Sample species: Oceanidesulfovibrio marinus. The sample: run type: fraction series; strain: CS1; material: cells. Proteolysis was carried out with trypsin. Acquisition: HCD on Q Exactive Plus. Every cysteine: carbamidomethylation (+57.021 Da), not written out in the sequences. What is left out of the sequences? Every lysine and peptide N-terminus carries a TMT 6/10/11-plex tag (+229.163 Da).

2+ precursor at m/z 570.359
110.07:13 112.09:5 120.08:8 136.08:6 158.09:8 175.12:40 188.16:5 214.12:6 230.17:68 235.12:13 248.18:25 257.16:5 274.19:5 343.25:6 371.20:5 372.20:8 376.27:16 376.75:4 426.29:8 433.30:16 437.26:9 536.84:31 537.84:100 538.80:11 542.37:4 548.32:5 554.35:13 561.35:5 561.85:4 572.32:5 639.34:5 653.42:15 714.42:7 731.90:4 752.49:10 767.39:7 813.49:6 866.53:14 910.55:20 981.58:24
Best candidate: PVQVVNVR [firm, 99%]
Modified residues: only the fixed ones | Chemical formula: C48[13C]4H91N14[15N]O13 | Matched intensity: 38% | Bonds covered: 7 of 7 | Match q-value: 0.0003 | Observed mass: 1138.703 Da | Stretches of unproven order: none
Fragment annotation:
110.07 13 ?
112.09 5 imm(R-NH3)
120.08 8 ?
136.08 6 ?
158.09 8 y1-NH3
175.12 40 y1
188.16 5 ?
214.12 6 ?
230.17 68 tag ion
235.12 13 ?
248.18 25 ?
257.16 5 y2-NH3
274.19 5 y2
343.25 6 ?
371.20 5 y3-NH3
372.20 8 ?
376.27 16 ?
376.75 4 ?
426.29 8 b2
433.30 16 ?
437.26 9 ?
536.84 31 ?
537.84 100 ?
538.80 11 ?
542.37 4 ?
548.32 5 ?
554.35 13 b3
561.35 5 precursor-H2O^2+
561.85 4 precursor-NH3^2+
572.32 5 ?
639.34 5 ?
653.42 15 b4
714.42 7 y6
731.90 4 ?
752.49 10 b5
767.39 7 ?
813.49 6 y7
866.53 14 b6
910.55 20 ?
981.58 24 ?